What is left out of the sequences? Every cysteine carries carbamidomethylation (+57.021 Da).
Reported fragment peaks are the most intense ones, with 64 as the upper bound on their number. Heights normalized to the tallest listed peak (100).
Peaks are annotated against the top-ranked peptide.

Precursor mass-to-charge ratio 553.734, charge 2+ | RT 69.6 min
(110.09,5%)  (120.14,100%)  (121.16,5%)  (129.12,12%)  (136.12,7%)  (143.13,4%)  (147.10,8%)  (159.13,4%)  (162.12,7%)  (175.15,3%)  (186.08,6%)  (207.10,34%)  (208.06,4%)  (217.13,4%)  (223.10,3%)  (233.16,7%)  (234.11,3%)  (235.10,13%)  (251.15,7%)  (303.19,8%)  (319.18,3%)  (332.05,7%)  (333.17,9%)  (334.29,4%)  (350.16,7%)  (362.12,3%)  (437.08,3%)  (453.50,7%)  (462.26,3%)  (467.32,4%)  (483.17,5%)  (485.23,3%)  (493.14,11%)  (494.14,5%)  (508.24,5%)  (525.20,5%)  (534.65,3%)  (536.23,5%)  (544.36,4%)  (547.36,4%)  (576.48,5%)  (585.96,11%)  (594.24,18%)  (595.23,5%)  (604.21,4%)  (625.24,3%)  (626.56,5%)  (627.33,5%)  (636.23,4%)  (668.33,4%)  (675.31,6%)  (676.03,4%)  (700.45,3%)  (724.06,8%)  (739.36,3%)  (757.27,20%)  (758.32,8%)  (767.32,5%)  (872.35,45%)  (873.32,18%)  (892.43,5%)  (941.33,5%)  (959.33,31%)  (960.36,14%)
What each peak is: 872.35 = y6; 207.10 = a2; 959.33 = y7; 757.27 = y5; 594.24 = y4; 873.32 = y6+i; 960.36 = b7; 235.10 = b2; 129.12 = y1-18; 493.14 = y3; 333.17 = y2; 147.10 = y1; 758.32 = y5+i; 136.12 = immonium Y; 332.05 = b3-18; 350.16 = b3; 941.33 = y7-18; 595.23 = y4+i; 217.13 = b2-18; 159.13 = immonium W; 485.23 = a4; 739.36 = y5-18
Proposed sequence: FSDYTCWK
Chance of being right: 99%
Modifications: only the fixed ones | Theoretical neutral mass: 1105.4539 Da | Intensity explained: 49% | Source protein: F-box/WD repeat-containing protein 8 (Fbxw8, Q8BIA4) | Position in protein: 171-178 | Organism: Mus musculus | Neutral mass: 1105.453 Da

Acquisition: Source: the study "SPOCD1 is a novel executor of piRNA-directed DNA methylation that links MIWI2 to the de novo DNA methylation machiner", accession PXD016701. The biological source of the sample is Mus musculus. The study asks how the piRNA-guided protein MIWI2 directs de novo DNA methylation of young transposable elements in male foetal germ cells. Anti-HA affinity purifications from foetal testes of mice carrying HA-tagged SPOCD1 were compared with the same purification from wild-type testes to find SPOCD1-associated proteins, with lysates treated with benzonase. Conditions of this sample: material: foetal testis; time: embryonic day 16.5; genotype: wild type; treatment: benzonase; extract: anti-HA immunoprecipitation. For digestion, trypsin was used. Spectra from Orbitrap Fusion Lumos, fragmentation method HCD. MS2 resolution: low (0.5 m/z tolerance).